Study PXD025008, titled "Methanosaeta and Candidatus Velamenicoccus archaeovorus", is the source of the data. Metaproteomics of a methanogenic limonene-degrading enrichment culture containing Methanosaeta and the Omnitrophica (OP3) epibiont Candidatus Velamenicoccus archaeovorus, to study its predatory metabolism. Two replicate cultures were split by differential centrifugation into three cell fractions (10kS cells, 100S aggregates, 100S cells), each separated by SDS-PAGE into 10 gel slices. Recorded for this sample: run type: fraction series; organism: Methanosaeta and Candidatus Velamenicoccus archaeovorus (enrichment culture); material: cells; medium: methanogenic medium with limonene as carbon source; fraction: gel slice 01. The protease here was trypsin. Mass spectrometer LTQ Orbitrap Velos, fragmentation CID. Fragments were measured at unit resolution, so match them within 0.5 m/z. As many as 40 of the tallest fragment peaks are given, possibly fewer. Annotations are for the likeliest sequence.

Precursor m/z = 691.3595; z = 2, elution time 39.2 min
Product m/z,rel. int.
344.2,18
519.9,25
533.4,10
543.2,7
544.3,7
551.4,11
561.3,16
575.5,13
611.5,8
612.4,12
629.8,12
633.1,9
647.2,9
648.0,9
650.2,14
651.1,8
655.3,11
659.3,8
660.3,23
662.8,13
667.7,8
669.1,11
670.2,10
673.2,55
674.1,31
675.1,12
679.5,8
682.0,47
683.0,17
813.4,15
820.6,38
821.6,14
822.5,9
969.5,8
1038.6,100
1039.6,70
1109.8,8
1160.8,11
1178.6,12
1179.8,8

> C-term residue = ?
Lysine, i.e. K.

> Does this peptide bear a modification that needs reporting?
No reportable modification.

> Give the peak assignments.
b4: 344.2
y9++: 519.9
y5: 551.4
y11++: 612.4
y12++: 662.8
parent-H2O++: 682.0
y7: 813.4
y9: 1038.6
y9 iso1: 1039.6
b11: 1178.6
b11 iso1: 1179.8

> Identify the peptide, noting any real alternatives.
GTNAPQYVYALGK
Reliability: 0.99

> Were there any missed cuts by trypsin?
No missed cleavages.

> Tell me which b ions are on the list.
b4 and b11.

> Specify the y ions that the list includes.
y5, y7, y9, y11 and y12.